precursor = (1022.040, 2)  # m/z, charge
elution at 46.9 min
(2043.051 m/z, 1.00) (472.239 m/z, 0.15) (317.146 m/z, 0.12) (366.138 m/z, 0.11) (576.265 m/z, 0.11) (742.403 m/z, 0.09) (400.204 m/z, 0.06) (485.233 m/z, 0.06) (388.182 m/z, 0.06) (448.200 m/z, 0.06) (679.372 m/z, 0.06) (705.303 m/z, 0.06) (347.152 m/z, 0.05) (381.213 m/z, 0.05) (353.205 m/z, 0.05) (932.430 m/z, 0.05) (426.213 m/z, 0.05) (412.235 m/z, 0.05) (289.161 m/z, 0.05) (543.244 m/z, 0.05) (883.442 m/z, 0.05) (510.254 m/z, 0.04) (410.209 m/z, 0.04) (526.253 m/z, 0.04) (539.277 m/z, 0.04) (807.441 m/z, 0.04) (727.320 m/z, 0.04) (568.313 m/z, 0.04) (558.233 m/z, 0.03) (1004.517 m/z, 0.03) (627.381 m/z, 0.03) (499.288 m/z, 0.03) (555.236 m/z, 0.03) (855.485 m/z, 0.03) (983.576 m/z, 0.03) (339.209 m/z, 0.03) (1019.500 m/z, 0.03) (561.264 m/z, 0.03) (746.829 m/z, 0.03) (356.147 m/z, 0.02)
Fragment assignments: 347.152 (y_3 +QEA), 448.200 (y_4 +T), 576.265 (y_6 +GA), 705.303 (y_7 +E), 932.430 (y_9 +QV), 499.288 (b_5), 627.381 (b_6 +K), 742.403 (b_7 +D), 855.485 (b_8 +L), 983.576 (b_9 +K), 2043.051 (prec)
Assignment: (ac)-ASKGLKDLKQQVEGATQEA
Reliability: high
Modified residues: acetylation on the N-terminus | Calculated monoisotopic mass: 2042.0644 Da | Explained intensity: 51% | Bonds covered: 10 of 18 | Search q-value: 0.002 | Protein: Adipogenesis regulatory factor (Cadr_000009002, A0A5N4DJ89) | Residues: 2-20

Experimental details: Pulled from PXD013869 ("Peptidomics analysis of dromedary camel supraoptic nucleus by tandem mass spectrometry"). Source species: Camelus dromedarius. The sample: run type: fraction series; material: supraoptic nucleus; setting: winter; extract: aqueous 2,5-dihydroxybenzoic acid extract, C18 HPLC fraction. Was there a digestion step? No, the peptides were measured without protease treatment. Which instrument? impact HD.